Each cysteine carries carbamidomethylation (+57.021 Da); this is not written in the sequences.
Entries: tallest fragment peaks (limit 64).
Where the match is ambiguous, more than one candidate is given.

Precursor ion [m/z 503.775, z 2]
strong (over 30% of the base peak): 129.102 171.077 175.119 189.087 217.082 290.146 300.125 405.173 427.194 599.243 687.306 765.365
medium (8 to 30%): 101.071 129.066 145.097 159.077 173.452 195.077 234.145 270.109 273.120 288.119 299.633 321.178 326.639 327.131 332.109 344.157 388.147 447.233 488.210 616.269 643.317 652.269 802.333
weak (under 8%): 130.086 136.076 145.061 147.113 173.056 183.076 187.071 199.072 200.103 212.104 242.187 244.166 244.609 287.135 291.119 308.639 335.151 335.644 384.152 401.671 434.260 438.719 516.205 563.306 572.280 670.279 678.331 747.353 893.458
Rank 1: LKSDEISSK 0.90
Mods: none
Elemental formula: C42H75N11O17
Calculated monoisotopic mass: 1005.5342 Da
Cleavages seen: 8 of 8
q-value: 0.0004
Source protein: CD-NTase-associated protein 15 domain-containing protein (HMPREF0397_1985, D5RFK0)
Protein positions: 105-113
Taxon: Fusobacterium nucleatum
Measured neutral mass: 1005.535 Da
Stretches of unproven order: none
Annotated peaks:
ion	m/z
y1	147.113
y2	234.145
y3	321.178
y4	434.260
y5	563.306
y6	678.331
y7	765.365
y8	893.458
y8²⁺	447.233
b2	242.187
y1-H2O	129.102
y1-NH3	130.086
y7-H2O	747.353
y8-NH3²⁺	438.719

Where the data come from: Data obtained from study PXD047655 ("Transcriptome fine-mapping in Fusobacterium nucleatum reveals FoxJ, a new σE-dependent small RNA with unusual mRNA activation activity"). This one is from Fusobacterium nucleatum subsp. nucleatum ATCC 23726. Sample details: strain: ATCC 23726; material: cells; genome: NZ_CP028109.1. Proteolysis: trypsin. For these measurements the instrument was Orbitrap Fusion and fragmentation was done by HCD.